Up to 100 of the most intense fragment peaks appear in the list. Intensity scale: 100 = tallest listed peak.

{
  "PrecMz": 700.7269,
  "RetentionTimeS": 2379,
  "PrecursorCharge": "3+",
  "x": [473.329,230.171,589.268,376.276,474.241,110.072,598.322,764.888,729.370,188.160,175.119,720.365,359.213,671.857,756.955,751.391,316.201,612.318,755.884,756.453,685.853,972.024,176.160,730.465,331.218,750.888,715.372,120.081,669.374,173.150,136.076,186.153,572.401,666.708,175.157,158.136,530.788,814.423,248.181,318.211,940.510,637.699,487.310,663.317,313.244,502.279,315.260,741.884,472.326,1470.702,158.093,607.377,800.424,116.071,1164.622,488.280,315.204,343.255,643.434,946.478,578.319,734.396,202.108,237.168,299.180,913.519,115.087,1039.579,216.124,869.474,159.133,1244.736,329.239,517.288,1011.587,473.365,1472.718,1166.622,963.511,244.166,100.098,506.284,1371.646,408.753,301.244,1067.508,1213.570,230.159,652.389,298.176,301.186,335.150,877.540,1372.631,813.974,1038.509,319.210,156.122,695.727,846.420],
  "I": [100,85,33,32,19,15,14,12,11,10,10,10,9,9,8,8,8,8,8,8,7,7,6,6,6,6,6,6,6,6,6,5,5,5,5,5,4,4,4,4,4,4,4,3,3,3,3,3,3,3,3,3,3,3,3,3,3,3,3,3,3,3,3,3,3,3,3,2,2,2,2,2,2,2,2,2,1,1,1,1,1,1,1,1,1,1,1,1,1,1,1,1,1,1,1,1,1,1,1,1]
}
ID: (+229.16)-EDDGK(+229.16)GYFSAVPK(+229.16) [99%]
Mods: a TMT 6/10/11-plex tag on the N-terminus, a TMT 6/10/11-plex tag on K5 and a TMT 6/10/11-plex tag on K13
Molecular formula: C87[13C]12H153N18[15N]3O28
Intensity explained: 61%
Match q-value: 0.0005
Source protein: Rab GTPase-activating protein 1 (Rabgap1, A2AWA9)
Species: Mus musculus
Residues whose order the peaks leave open: G4-K5
Peak labels:
y1+	376.276
y2+	473.329
y2++	237.168
y3+	572.401
y4+	643.434
y5+	730.465
y6+	877.540
y10++	756.453
y11++	813.974
b1+	359.213
b2+	474.241
b3+	589.268
b5++	502.279
b6++	530.788
b7++	612.318
b8++	685.853
b9++	729.370
b10++	764.888
b11++	814.423
b9-H2O++	720.365
b10-H2O++	755.884
a1+	331.218
immonium F	120.081
immonium Y	136.076
tag ion	230.171
y10++ M+1	756.955

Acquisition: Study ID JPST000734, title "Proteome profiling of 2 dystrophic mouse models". Taxonomy: Mus musculus. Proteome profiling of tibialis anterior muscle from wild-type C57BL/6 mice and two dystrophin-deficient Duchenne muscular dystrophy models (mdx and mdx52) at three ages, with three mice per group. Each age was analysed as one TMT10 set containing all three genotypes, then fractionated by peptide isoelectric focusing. The sample: strain: C57BL/6 background; material: tibialis anterior muscle; health: mixed: healthy and Duchenne muscular dystrophy models; multiplexed genotypes: wild type, mdx, mdx52 (3 mice each); fraction: IEF fraction 47. Digestion was done with trypsin. Measured on Q Exactive (HCD).